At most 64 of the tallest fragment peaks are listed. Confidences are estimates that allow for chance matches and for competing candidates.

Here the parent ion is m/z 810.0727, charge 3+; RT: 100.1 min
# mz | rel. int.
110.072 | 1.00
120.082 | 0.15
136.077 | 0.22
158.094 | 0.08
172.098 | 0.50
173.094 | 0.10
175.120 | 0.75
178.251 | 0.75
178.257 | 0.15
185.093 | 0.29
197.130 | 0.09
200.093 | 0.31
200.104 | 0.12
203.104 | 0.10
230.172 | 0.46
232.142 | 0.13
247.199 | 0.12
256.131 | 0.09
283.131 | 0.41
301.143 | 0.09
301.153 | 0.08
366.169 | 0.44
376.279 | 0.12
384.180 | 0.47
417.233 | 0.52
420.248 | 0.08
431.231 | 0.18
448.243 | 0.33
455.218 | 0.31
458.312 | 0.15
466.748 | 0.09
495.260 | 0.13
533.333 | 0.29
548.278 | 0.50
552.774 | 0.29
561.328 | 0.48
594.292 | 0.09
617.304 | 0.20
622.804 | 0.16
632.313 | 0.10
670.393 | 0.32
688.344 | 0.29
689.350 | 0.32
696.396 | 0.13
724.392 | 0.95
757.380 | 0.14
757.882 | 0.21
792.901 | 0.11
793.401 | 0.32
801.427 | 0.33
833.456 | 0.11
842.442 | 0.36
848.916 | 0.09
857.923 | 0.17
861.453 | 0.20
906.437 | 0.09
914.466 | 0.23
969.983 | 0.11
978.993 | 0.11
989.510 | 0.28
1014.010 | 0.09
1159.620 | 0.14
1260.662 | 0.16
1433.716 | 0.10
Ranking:
1. [+229.1629]-W[+31.9898]IYHAGDTGLFGDM[+15.9949]ELIGR - 90%
PTMs: a TMT 6/10/11-plex tag on the N-terminus, dioxidation on W1 and oxidation on M14
Formula: C106[13C]4H163N26[15N]O33S
Monoisotopic mass: 2427.1732 Da
Mass error: +9.5 ppm
Matched intensity: 50%
From protein: UPF0173 metal-dependent hydrolase DSY1309 (DSY1309, Q24XZ4)
Taxon: Desulfitobacterium hafniense
Observed mass: 2427.196 Da
Ion assignments:
  175.120 y1
  232.142 y2
  458.312 y4
  906.437 y8
  448.243 b1
  561.328 b2
  724.392 b3
  861.453 b4
  431.231 b4++
  466.748 b5++
  989.510 b6
  495.260 b6++
  552.774 b7++
  688.344 b10++
  158.094 y1-NH3
  670.393 y6-CH4SO
  842.442 y8-CH4SO
  1159.620 y11-CH4SO
  1260.662 y12-CH4SO
  594.292 b8-H2O++
  622.804 b9-H2O++
  420.248 a1
  533.333 a2
  696.396 a3
  833.456 a4
  110.072 immonium H
  120.082 immonium F
  136.077 immonium Y
  230.172 whole tag

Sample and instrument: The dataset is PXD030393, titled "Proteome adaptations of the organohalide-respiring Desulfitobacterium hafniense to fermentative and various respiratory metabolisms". Organism(s): Desulfitobacterium hafniense DCB-2. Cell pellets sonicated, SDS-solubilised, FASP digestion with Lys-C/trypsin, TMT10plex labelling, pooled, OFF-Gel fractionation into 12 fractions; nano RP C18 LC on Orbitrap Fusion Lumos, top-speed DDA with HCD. The sample: strain: DCB-2; material: cells; extract: OFF-Gel peptide fraction; fraction: 02. Proteins were proteolysed with trypsin. Fragment spectra were generated by HCD and measured on Orbitrap Fusion Lumos.